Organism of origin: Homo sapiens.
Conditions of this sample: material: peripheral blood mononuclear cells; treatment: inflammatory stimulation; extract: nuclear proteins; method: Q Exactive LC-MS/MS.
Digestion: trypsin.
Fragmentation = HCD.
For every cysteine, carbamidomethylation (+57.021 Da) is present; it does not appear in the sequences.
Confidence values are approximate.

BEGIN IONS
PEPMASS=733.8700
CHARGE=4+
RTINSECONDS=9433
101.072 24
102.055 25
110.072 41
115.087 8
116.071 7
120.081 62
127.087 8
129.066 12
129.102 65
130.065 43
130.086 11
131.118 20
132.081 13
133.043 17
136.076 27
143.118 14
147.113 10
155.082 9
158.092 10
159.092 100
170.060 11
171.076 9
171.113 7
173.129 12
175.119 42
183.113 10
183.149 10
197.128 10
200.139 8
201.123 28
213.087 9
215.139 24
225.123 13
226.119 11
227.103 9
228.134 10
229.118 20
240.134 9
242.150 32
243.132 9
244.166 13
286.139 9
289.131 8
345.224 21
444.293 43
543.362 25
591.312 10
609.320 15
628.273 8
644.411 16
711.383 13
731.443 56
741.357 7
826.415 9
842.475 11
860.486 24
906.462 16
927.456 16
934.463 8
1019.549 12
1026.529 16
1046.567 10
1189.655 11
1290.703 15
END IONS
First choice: EICKDLLGPVHYSTGSQ(+0.98)WESTVVGLR, 0.50 / EICKDLLGPVHYSTGSQWESTVVGLR selected as M+1, 0.40
Source protein: Protein HIRA (HIRA, P54198) | Location: 957-982 | Measured neutral mass: 2931.451 Da
What each peak is, taking the likeliest candidate:
a1: 102.055
immonium H: 110.072
internal-GP-CO: 127.087
immonium C(cam): 133.043
immonium Y: 136.076
internal-LG-CO: 143.118
internal-GP: 155.082
y1-NH3: 158.092
immonium W: 159.092
internal-LG: 171.113
internal-TV-CO: 173.129
y1: 175.119
internal-TV-H2O: 183.113
internal-PV: 197.128
internal-TV: 201.123
a2: 215.139
b2-H2O: 225.123
internal-DL: 229.118
b2: 243.132
internal-CK: 289.131
y3: 345.224
y4: 444.293
y5: 543.362
b5-H2O: 628.273
y6: 644.411
y7: 731.443
b6-H2O: 741.357
y8-H2O: 842.475
y8: 860.486
b9: 1026.529
y9: 1046.567